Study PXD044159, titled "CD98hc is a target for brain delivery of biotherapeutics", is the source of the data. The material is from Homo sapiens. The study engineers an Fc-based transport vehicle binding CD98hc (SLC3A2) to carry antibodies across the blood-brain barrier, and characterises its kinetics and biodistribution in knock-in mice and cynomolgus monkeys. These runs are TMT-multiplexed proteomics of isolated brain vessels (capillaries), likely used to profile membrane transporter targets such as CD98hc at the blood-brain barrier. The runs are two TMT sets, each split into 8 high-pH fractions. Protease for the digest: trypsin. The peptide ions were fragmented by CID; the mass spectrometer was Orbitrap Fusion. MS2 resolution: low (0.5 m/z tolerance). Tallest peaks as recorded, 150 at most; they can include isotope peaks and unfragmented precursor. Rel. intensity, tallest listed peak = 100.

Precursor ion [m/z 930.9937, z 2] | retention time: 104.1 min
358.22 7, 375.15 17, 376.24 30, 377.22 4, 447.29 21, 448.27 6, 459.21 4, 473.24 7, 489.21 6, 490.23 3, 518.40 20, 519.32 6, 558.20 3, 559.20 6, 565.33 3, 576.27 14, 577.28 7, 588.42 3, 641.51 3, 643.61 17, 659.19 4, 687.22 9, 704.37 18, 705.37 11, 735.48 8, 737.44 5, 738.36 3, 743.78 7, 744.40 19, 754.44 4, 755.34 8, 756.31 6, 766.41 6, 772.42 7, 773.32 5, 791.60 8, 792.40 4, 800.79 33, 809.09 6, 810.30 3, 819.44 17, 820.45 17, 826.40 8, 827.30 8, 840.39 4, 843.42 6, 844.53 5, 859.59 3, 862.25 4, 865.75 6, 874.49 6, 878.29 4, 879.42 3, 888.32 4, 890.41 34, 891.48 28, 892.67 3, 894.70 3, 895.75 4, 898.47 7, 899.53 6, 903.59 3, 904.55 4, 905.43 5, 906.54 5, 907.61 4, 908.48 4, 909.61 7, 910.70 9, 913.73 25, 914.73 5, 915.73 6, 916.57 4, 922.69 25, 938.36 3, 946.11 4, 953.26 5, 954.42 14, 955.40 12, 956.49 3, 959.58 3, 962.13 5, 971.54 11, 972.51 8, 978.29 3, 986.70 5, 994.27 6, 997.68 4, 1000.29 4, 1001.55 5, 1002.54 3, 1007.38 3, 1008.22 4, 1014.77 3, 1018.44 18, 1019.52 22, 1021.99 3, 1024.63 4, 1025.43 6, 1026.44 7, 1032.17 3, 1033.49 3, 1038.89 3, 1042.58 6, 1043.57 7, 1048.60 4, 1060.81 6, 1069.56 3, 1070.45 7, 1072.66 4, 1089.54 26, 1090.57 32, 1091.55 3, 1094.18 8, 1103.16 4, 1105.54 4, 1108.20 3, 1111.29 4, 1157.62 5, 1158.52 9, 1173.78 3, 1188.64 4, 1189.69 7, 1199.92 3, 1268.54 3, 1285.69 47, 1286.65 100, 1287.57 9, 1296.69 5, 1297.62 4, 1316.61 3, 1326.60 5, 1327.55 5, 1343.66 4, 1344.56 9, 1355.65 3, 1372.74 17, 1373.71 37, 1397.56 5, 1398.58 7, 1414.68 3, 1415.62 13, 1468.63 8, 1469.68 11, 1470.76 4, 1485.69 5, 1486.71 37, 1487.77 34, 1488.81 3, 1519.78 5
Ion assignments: 1285.69 y10; 1486.71 y12; 1487.77 y12 isotope; 890.41 y6; 800.79 y13++; 376.24 y1; 1089.54 y8; 447.29 y2; 518.40 y3; 1018.44 y7; 704.37 y4; 643.61 y10++; 819.44 y5; 1372.74 y11; 375.15 b3; 954.42 b9-NH3; 576.27 b5; 971.54 b9; 1469.68 y12-NH3; 755.34 b7-NH3; 972.51 b9 isotope; 826.40 b8-NH3; 1468.63 b14-NH3; 772.42 b7; 1042.58 b10; 843.42 b8; 1025.43 b10-NH3; 559.20 b5-NH3; 489.21 b4; 448.27 y2 isotope; 519.32 y3 isotope; 1326.60 b12-NH3; 1327.55 b12-NH3 isotope; 1397.56 b13-NH3; 1485.69 b14; 377.22 y1 isotope; 754.44 b7-H2O; 1343.66 b12; 1470.76 y12-NH3 isotope; 1188.64 y9; 1414.68 b13; 558.20 b5-H2O; 1355.65 y11-NH3
Rank 1: NFINSPVAQADWAAK(+229.16)
Reliability: 0.99
Alternative assignments: n/a
Elemental formula: C82[13C]4H130N21[15N]O24; Calculated monoisotopic mass: 1859.9733 Da; Precursor error: -0.2 ppm; Matched intensity: 42%; Bonds covered: 13 of 14; Protein: Myosin-11 (MYH11, P35749); Residues: 19-33; Species: Homo sapiens; Neutral mass: 1859.973 Da; Order not fixed by the main ion series: N1-F2